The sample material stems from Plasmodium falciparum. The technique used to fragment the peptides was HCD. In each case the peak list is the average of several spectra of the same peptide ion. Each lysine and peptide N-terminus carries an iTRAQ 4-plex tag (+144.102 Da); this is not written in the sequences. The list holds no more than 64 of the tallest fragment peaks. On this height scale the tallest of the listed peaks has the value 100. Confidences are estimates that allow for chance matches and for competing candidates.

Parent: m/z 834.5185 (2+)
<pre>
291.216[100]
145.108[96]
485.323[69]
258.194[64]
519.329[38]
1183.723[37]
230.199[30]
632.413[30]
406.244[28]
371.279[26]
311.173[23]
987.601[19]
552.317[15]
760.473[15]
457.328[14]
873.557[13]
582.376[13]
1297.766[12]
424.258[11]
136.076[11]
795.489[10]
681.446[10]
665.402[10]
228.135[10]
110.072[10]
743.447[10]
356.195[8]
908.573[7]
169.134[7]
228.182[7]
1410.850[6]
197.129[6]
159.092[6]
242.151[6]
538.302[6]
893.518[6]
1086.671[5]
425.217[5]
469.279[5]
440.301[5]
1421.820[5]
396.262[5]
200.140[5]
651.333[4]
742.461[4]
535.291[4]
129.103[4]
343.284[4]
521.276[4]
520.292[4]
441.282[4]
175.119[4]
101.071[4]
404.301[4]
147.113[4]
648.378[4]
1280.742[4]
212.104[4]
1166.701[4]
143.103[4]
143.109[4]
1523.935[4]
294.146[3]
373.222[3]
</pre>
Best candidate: IINPVNLQILDK [firm]
Modifications: only the fixed ones; Elemental formula: C71[13C]6H134N18[15N]2O20; Theoretical neutral mass: 1667.0225 Da; Matched intensity: 87%; Backbone bonds with an ion: 11 of 11; Residues whose order the peaks leave open: none
Explained peaks:
291.216  y1
145.108  tag ion
485.323  b3
258.194  b1
519.329  y3
1183.723  y9
230.199  a1
632.413  y4
406.244  y2
371.279  b2
311.173  internal-NPV
987.601  y7
552.317  internal-PVNLQ
760.473  y5
457.328  a3
873.557  y6
582.376  b4
1297.766  y10
424.258  internal-INPV
795.489  b6
681.446  b5
665.402  internal-PVNLQI
228.135  internal-IN
743.447  y5-17
356.195  internal-NLQ
908.573  b7
169.134  internal-PV-28
1410.850  y11
197.129  internal-PV
242.151  internal-LQ
1086.671  y8
425.217  internal-NPVN
469.279  internal-NLQI
200.140  internal-IN-28
742.461  y5-18
343.284  a2
101.071  immonium Q
1280.742  y10-17
212.104  internal-NP
1166.701  y9-17